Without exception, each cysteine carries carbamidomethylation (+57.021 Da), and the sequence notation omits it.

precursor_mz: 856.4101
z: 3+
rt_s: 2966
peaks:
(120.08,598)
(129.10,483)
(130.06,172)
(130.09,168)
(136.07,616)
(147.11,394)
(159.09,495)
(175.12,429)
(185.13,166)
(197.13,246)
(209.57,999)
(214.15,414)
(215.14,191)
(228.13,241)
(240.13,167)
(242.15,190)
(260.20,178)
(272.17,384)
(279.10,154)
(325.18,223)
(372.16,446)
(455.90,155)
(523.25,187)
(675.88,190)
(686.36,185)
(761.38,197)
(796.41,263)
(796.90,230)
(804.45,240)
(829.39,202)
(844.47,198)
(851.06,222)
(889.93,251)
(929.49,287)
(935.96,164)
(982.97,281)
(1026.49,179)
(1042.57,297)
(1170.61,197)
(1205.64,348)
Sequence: QIM(+15.99)QSWADAEWYLSRPELAEK (moderate); QIM(+15.99)QSWADAEWYLSRPQ(+0.98)LAEK (very low)
Measured neutral mass: 2566.208 Da
Fragment matches for the first candidate: 147.11: y1 | 686.36: y6 | 929.49: y8 | 1042.57: y9 | 1205.64: y10 | 796.41: y13^2 | 242.15: b2 | 129.10: y1-18 | 130.09: y1-17 | 130.06: y2-17^2 | 325.18: b3-64 | 372.16: b3-17 | 214.15: a2 | 136.07: immonium Y | 159.09: immonium W

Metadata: The sample was digested using trypsin. Instrument for these spectra: Q Exactive HF-X.